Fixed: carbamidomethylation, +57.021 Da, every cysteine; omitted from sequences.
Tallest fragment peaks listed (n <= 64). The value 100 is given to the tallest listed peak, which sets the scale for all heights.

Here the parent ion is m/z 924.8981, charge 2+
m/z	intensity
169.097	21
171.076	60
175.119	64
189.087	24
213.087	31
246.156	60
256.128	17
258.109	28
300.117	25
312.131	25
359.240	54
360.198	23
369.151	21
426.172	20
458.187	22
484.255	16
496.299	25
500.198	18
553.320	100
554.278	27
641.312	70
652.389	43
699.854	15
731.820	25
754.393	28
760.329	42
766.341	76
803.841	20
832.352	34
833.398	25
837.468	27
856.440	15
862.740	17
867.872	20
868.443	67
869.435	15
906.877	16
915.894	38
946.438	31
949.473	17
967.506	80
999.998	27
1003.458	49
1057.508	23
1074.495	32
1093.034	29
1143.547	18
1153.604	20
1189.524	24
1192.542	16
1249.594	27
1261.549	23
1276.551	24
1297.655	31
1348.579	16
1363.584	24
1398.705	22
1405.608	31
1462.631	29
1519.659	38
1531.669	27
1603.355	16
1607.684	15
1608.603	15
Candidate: STEPASSDAGPWNTESGR (confidence 0.90)
Molecular formula: C75H113N23O32 | Theoretical neutral mass: 1847.7922 Da | Error: -5.7 ppm | Bond coverage: 9 of 17 | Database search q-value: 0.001 | Protein: Phosphatidylinositol transfer protein SEC14 and related proteins (A0A0F7SIF2) | Organism: Phaffia rhodozyma | Neutral mass: 1847.782 Da
Identified fragments:
169.097	21	n/a
171.076	60	b2-H2O
175.119	64	y1
189.087	24	b2
213.087	31	n/a
246.156	60	n/a
256.128	17	int PAS
258.109	28	n/a
300.117	25	b3-H2O
312.131	25	n/a
359.240	54	n/a
360.198	23	n/a
369.151	21	n/a
426.172	20	n/a
458.187	22	int PASSD
484.255	16	n/a
496.299	25	n/a
500.198	18	n/a
553.320	100	n/a
554.278	27	n/a
641.312	70	n/a
652.389	43	n/a
699.854	15	n/a
731.820	25	n/a
754.393	28	n/a
760.329	42	n/a
766.341	76	y15++
803.841	20	n/a
832.352	34	y7-NH3
833.398	25	n/a
837.468	27	n/a
856.440	15	n/a
862.740	17	n/a
867.872	20	n/a
868.443	67	n/a
869.435	15	n/a
906.877	16	n/a
915.894	38	precursor-H2O++
946.438	31	y8
949.473	17	n/a
967.506	80	n/a
999.998	27	n/a
1003.458	49	y9
1057.508	23	n/a
1074.495	32	y10
1093.034	29	n/a
1143.547	18	n/a
1153.604	20	n/a
1189.524	24	y11
1192.542	16	n/a
1249.594	27	n/a
1261.549	23	n/a
1276.551	24	y12
1297.655	31	n/a
1348.579	16	n/a
1363.584	24	y13
1398.705	22	n/a
1405.608	31	n/a
1462.631	29	n/a
1519.659	38	n/a
1531.669	27	y15
1603.355	16	n/a
1607.684	15	n/a
1608.603	15	n/a

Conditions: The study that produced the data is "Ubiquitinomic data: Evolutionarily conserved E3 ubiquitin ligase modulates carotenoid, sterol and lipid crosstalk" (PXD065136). The sample was taken from Phaffia rhodozyma. Proteins were extracted from 12 h cultures in urea buffer, alkylated with iodoacetamide, digested with trypsin and desalted on C18. K-ε-GG peptides were enriched by antibody. Analysis used nanoLC C18 on a Q Exactive HF-X in positive mode, DDA top20 with HCD. Conditions of this sample: strain: CBS 6938; material: cells; time: 12 h culture; extract: K-ε-GG ubiquitin remnant peptide enrichment. The proteins had been digested by trypsin. Instrument: Q Exactive HF-X, HCD.